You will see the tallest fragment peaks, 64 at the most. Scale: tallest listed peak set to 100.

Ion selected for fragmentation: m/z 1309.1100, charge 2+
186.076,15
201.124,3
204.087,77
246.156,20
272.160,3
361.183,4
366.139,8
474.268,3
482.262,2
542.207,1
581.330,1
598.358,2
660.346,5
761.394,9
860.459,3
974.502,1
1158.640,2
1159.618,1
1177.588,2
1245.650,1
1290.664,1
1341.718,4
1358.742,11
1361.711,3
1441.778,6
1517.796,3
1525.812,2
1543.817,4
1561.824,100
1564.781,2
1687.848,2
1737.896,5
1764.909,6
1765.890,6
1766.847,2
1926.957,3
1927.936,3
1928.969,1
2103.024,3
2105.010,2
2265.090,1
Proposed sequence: TVALN[+1257.4494]VTWIDAR selected as M+1
Probability correct: 0.90
PTMs: an N-glycan of composition HexNAc3Hex4 on N5
Share of listed intensity explained: 83%
Cleavages seen: 9 of 11
Order not shown by the fragments: T1-V2, A11-R12
What each peak is:
- ox HexNAc-H2O, 186.08
- b2, 201.12
- ox HexNAc, 204.09
- y2, 246.16
- b3, 272.16
- y3, 361.18
- ox HexHexNAc, 366.14
- y4, 474.27
- b5-NH3, 482.26
- b6-NH3, 581.33
- b6, 598.36
- y5, 660.35
- y6, 761.39
- y7, 860.46
- y8, 974.50
- Y0, 1358.74
- Y1, 1561.82
- Y2, 1764.91
- Y3, 1926.96

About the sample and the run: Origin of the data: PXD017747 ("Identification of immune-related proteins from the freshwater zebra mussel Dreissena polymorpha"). This one is from Dreissena polymorpha. The proteins were cleaved with trypsin. Analysis was carried out on Q Exactive HF.